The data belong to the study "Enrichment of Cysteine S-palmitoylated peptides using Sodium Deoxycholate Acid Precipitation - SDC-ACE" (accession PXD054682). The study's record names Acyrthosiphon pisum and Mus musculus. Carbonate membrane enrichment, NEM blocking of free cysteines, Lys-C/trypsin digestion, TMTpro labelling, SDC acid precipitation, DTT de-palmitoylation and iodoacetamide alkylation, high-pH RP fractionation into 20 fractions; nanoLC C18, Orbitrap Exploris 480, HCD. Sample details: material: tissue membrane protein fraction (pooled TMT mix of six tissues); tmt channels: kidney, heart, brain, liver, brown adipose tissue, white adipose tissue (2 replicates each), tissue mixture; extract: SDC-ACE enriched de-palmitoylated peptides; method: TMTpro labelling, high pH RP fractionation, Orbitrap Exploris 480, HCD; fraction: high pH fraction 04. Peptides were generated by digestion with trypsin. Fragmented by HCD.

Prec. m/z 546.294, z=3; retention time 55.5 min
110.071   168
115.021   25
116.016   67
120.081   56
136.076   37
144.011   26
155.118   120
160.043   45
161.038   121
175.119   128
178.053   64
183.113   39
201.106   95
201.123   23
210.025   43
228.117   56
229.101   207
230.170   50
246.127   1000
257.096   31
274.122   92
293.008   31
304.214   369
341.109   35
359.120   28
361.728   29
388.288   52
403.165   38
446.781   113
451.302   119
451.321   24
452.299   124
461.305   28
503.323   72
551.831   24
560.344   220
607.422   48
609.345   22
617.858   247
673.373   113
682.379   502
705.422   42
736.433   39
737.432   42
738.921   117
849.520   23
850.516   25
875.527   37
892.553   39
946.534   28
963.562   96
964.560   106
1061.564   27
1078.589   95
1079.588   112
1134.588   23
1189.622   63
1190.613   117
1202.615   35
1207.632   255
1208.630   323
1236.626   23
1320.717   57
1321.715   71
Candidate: C[Carbamidomethyl]LEDNLGIDK[TMTpro]R
Confidence: secure
Competing matches: none found
PTMs: carbamidomethylation on C1 and a TMTpro tag on K10; Formula: C62[13C]7H118N18[15N]2O23S; Matched intensity: 51%; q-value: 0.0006; Residues the ladder does not order: G7-I8
Fragment assignments: a2 (246.127); y9++ (682.379); y2++ (304.214); y8++ (617.858); y7++ (560.344); y1 (175.119); y10++ (738.921); y9-H2O++ (673.373); y5++ (446.781); b2 (274.122); y6++ (503.323); y2 (607.422); y3-NH3 (705.422); y5 (892.553); b3 (403.165); y5-NH3 (875.527); int. EDN-H2O (341.109); y3++ (361.728); int. EDN (359.120); y7-NH3++ (551.831); y8-NH3++ (609.345)